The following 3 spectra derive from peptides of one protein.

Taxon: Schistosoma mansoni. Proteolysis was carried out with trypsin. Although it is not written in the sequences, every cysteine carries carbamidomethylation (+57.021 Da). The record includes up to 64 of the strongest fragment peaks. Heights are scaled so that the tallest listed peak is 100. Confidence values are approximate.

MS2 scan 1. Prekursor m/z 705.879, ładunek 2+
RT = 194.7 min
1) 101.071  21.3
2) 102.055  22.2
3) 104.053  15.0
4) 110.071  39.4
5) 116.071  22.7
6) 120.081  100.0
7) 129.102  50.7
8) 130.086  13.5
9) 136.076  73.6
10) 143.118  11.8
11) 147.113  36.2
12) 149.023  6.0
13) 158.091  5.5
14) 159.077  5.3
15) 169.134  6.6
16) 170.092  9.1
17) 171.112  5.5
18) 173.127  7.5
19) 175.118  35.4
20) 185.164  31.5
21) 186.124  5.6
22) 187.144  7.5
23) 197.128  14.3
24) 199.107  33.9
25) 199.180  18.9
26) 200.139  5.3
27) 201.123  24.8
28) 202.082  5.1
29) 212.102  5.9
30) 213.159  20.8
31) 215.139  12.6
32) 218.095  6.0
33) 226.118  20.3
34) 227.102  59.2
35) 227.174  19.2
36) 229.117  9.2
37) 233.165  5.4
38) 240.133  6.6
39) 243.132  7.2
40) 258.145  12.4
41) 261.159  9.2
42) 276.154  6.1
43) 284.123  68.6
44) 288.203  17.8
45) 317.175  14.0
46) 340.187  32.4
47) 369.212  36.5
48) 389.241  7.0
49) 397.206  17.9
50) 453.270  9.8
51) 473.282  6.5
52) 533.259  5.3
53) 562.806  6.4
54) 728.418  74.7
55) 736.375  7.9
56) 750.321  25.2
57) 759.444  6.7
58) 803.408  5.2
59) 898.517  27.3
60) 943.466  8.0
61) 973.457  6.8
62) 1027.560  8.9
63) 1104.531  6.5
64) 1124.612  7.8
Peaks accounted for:
  147.113 y1+
  276.154 y2+
  389.241 y3+
  728.418 y6+
  898.517 y8+
  1027.560 y9+
  1124.612 y10+
  562.806 y10++
  129.102 y1-H2O+
  130.086 y1-NH3+
  258.145 y2-H2O+
  102.055 E immonium
  104.053 M immonium
Hits: {"[Acetyl]-MIPEGLPELLEK": "firm, 99%"}

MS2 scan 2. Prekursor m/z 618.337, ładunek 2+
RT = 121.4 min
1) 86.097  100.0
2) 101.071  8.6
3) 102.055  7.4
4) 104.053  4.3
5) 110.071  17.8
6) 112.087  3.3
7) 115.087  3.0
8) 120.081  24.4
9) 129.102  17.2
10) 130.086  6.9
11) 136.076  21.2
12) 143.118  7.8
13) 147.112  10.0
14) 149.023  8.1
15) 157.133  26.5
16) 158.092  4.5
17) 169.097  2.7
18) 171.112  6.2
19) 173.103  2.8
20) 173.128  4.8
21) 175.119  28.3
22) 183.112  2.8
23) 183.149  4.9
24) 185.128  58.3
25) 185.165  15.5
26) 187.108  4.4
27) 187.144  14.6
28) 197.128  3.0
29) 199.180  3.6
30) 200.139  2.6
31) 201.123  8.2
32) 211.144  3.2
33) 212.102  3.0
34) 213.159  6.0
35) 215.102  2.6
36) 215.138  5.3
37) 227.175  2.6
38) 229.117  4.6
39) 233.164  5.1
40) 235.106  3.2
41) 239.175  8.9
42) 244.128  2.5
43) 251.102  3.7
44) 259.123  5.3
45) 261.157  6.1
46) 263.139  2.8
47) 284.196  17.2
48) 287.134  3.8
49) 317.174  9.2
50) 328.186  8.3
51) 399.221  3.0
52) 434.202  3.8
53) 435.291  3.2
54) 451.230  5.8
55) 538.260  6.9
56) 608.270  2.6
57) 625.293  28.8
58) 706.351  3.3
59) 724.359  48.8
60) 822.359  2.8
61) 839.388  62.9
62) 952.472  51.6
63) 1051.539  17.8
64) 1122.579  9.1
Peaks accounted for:
  175.119 y1+
  451.230 y3+
  538.260 y4+
  625.293 y5+
  724.359 y6+
  839.388 y7+
  952.472 y8+
  1051.539 y9+
  1122.579 y10+
  185.128 b2+
  284.196 b3+
  158.092 y1-NH3+
  287.134 y2-NH3+
  434.202 y3-NH3+
  608.270 y5-NH3+
  706.351 y6-H2O+
  822.359 y7-NH3+
  157.133 a2+
  143.118 internal AV-CO
  169.097 internal VS-H2O
  171.112 internal AV
  185.165 internal VL-CO
  187.108 internal VS
  201.123 internal LD-CO
  213.159 internal VL
  215.102 internal DV
  229.117 internal LD
  235.106 internal SF
  328.186 internal VLD
  399.221 internal AVLD
  86.097 L/I immonium
  102.055 E immonium
  112.087 R-NH3 immonium
  120.081 F immonium
Hits: {"LAVLDVSSFER": "firm, 99%"}

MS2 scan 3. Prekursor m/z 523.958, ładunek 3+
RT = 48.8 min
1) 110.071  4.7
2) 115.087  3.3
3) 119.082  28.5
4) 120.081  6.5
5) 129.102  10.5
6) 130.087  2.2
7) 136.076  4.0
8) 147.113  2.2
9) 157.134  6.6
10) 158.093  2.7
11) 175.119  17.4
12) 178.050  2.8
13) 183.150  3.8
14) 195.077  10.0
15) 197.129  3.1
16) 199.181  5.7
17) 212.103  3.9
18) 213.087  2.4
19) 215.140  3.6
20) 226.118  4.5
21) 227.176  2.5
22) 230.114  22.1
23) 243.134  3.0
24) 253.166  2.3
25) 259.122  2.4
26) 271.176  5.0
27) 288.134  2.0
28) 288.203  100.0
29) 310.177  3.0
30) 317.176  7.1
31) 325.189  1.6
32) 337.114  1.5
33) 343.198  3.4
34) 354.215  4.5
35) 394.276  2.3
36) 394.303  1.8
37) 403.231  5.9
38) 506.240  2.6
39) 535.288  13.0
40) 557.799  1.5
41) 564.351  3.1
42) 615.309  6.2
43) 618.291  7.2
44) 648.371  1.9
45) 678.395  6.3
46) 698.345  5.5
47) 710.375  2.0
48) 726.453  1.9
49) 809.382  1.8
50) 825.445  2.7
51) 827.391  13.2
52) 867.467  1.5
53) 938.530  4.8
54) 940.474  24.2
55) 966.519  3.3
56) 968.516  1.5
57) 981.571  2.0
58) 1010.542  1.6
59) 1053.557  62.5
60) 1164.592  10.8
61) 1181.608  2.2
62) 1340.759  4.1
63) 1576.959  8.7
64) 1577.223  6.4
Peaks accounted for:
  175.119 y1+
  288.203 y2+
  403.231 y3+
  615.309 y5+
  557.799 y9++
  1340.759 y11+
  230.114 b2+
  343.198 b3+
  158.093 y1-NH3+
  271.176 y2-NH3+
  867.467 y7-NH3+
  968.516 y8-NH3+
  212.103 b2-H2O+
  213.087 b2-NH3+
  325.189 b3-H2O+
  938.530 b8-NH3+
Hits: {"TQLLETLRPDDIR": "firm, 99%"}
Further peaks fit a co-eluting peptide: KGPAPLNLEIPQYK/3 at m/z 523.30, with y1+ 147.113, y2+ 310.177, b4+ 354.215, y4+ 535.288, b6+ 564.351, y5+ 648.371, b7+ 678.395

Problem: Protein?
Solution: Camp-dependent protein kinase regulatory chain,putative (G4LUC8).

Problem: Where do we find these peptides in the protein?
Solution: MIPEGLPELLEK (1-12), LAVLDVSSFER (305-315), TQLLETLRPDDIR (333-345).

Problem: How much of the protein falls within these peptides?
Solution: Out of 358 residues, 36; that is 10%.